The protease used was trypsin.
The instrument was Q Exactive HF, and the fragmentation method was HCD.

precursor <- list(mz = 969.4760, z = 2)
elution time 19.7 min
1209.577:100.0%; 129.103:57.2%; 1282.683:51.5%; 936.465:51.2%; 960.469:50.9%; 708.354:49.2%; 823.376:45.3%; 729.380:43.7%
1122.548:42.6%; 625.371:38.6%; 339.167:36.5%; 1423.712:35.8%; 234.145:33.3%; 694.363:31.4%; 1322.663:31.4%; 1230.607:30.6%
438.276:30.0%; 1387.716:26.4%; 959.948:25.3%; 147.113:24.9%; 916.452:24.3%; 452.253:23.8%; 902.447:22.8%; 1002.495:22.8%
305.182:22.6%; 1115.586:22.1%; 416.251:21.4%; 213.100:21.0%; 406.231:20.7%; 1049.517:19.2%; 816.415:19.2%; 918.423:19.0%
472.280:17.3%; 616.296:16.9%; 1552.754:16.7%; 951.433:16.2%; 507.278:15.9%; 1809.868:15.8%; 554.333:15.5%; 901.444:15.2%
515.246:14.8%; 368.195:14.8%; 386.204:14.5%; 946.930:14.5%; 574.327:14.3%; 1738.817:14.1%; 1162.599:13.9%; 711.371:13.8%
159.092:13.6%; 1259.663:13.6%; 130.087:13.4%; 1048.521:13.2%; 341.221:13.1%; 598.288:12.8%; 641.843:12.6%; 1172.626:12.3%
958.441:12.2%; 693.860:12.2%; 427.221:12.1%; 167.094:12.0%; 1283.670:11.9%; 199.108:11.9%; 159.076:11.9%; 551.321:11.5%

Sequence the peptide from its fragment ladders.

The precursor ion (m/z 969.4760, charge 2+) has a neutral mass of 1936.937 Da.

Starting from water plus a proton (19.018), the y series reads from the C-terminus:
y1 147.113: +128.095 = K
y2 234.145: +87.032 = S
y3 305.182: +71.037 = A
y4 406.231: +101.049 = T
y5 507.278: +101.047 = T
y7 708.354: +201.076 = a gap that may be N + S (this step gives no order)
y8 823.376: +115.022 = D
y9 936.465: +113.089 = L/I
y10 1122.548: +186.083 = W
y11 1209.577: +87.029 = S
y12 1322.663: +113.086 = L/I
y13 1423.712: +101.049 = T
y14 1552.754: +129.042 = E
y15 1738.817: +186.063 = E(+57.02)
y16 1809.868: +71.051 = A
Spacing between the final y ion and MH+: 128.08 = K

The b ions, taken from the N-terminus, build up from a proton (1.007):
b? 386.204: +385.197 = a stretch of undetermined residues
b? 515.246: +129.042 = E
b? 616.296: +101.050 = T
b? 729.380: +113.084 = L/I
b? 816.415: +87.035 = S
b? 1002.495: +186.080 = W
b? 1115.586: +113.091 = L/I
b? 1230.607: +115.021 = D

From these steps alone: KAE(cam)ETLSWLD[201.076]TTASK. Any L could be I.

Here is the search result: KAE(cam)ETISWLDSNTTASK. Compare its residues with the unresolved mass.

SN accounts for the 201.076 gap (calc. 201.075).
The peptide's calculated mass is 1936.938 Da.

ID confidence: 90%
Annotated peaks: 1209.577 y11+; 129.103 y1-H2O+; 936.465 y9+; 960.469 p-H2O++; 708.354 y7+; 823.376 y8+; 729.380 b6+; 1122.548 y10+; 1423.712 y13+; 234.145 y2+; 1322.663 y12+; 1230.607 b10+; 147.113 y1+; 1002.495 b8+; 305.182 y3+; 1115.586 b9+; 406.231 y4+; 816.415 b7+; 616.296 b5+; 1552.754 y14+; 507.278 y5+; 1809.868 y16+; 515.246 b4+; 368.195 b3-H2O+; 386.204 b3+; 1738.817 y15+; 711.371 b6-H2O+; 159.092 W immonium; 130.087 y1-NH3+; 598.288 b5-H2O+; 159.076 int. AS